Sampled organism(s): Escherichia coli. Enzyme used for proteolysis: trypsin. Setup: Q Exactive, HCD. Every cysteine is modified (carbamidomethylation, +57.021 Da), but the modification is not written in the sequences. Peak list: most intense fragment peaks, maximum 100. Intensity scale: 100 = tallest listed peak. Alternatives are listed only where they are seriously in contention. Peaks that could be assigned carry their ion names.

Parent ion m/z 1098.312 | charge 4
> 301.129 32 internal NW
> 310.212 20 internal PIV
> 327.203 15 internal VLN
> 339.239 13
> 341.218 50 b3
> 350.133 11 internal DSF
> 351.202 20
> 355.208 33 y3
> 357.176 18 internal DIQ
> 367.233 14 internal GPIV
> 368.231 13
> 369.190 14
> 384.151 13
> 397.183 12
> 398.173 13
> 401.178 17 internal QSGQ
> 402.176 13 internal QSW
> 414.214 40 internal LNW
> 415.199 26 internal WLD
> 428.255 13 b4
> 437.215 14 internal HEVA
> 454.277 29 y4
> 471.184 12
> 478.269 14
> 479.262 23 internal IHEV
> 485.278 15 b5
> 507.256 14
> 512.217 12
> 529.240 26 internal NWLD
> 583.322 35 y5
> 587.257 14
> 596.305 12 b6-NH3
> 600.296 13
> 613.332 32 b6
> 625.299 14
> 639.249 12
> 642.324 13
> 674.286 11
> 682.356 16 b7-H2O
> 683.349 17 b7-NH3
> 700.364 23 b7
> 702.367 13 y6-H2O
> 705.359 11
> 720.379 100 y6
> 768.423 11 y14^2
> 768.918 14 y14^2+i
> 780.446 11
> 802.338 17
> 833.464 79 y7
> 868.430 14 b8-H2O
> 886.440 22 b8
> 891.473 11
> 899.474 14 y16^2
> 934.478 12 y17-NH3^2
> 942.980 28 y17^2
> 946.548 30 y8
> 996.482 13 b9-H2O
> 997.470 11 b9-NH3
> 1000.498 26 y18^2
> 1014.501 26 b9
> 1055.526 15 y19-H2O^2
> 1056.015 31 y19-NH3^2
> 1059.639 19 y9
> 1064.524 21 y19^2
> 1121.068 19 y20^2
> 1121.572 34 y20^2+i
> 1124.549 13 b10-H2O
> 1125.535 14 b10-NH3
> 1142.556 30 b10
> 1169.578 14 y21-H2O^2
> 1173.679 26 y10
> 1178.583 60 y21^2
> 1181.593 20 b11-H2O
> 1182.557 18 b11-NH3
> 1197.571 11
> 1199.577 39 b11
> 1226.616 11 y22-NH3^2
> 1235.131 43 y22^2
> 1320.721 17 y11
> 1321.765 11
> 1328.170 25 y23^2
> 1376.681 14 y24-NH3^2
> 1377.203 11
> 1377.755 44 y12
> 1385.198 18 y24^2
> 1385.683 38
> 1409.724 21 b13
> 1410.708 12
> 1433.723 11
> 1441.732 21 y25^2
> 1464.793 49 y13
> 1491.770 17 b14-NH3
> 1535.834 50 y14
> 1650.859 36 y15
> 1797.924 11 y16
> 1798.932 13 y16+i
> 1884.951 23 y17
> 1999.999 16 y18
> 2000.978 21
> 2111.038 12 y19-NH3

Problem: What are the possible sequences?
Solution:
  IVQSGQSWQQGPIVLNWLDIQDSFDASGFNLIIHEVAHK (99%)